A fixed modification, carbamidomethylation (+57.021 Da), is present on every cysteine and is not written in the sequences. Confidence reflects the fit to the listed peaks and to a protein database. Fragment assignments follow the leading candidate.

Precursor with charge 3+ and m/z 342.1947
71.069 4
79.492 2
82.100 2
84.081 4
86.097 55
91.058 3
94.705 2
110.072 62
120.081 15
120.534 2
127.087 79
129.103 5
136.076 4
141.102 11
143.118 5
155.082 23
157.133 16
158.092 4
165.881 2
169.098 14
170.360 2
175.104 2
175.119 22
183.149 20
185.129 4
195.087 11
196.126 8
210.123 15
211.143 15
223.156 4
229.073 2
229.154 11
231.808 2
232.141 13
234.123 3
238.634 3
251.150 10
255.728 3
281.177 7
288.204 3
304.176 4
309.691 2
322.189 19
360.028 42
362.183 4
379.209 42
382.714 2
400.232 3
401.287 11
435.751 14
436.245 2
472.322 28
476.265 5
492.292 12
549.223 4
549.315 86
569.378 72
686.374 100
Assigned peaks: 175.119 is y1 +R; 232.141 is y2 +G; 379.209 is y3 +F; 492.292 is y4 +L; 549.315 is y5 +G; 686.374 is y6 +H; 400.232 is y7²⁺ +L; 435.751 is y8²⁺ +A; 155.082 is b2 +GP; 476.265 is b5 +ALH; 238.634 is b5²⁺; 158.092 is y1-NH3; 362.183 is y3-NH3; 127.087 is a2; 141.102 is PA-CO internal; 157.133 is AL-CO internal; 169.098 is PA internal; 185.129 is AL internal; 195.087 is HG internal; 223.156 is LH-CO internal; 251.150 is LH internal; 322.189 is ALH internal; 86.097 is immonium L/I; 110.072 is immonium H; 120.081 is immonium F
Top hit: GPALHGLFGR [firm]
Modified residues: none; Elemental formula: C47H73N15O11; Precursor error: +0.8 ppm; Matched intensity: 68%; Protein match: Cytochrome c (BJF96_g4246, A0A2J8FGF0); Position in protein: 32-41; Observed mass: 1023.562 Da; Order not fixed by the main ion series: G1-P2

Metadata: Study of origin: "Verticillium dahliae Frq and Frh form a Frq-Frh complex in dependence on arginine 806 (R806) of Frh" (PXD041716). The biological material was derived from Verticillium dahliae JR2. Sample details: strain: JR2; material: mycelium; medium: simulated xylem medium; time: 2 days; extract: GFP pull-down eluate. Proteins were cut into peptides with trypsin. Note that the instrument was Q Exactive HF. Fragments with a clear isotope pattern were recalculated as singly charged ions.